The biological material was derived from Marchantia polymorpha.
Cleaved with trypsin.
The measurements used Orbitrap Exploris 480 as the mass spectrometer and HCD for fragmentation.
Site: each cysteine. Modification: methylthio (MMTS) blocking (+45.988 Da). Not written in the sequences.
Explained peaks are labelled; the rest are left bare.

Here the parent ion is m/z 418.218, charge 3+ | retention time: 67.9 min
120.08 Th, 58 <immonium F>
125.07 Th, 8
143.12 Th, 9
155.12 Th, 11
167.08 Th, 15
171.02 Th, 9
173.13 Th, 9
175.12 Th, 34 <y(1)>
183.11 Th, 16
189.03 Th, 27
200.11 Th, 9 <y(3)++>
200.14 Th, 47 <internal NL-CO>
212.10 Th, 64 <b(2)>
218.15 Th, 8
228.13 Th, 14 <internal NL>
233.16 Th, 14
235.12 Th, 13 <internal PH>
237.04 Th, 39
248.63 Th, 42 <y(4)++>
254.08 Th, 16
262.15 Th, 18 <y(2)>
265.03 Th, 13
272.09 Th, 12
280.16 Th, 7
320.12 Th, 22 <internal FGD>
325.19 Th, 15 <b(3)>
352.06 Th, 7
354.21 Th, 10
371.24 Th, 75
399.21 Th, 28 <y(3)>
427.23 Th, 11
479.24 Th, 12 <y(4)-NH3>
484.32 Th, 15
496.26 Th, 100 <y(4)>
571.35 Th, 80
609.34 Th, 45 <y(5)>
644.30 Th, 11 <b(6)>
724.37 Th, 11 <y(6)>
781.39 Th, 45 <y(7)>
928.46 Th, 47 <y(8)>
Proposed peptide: PNLFGDLPHSR
Confidence: 0.99
Chemical formula: C56H85N17O16
Monoisotopic mass: 1251.6360 Da
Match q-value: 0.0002
Residues whose order the peaks leave open: P1-N2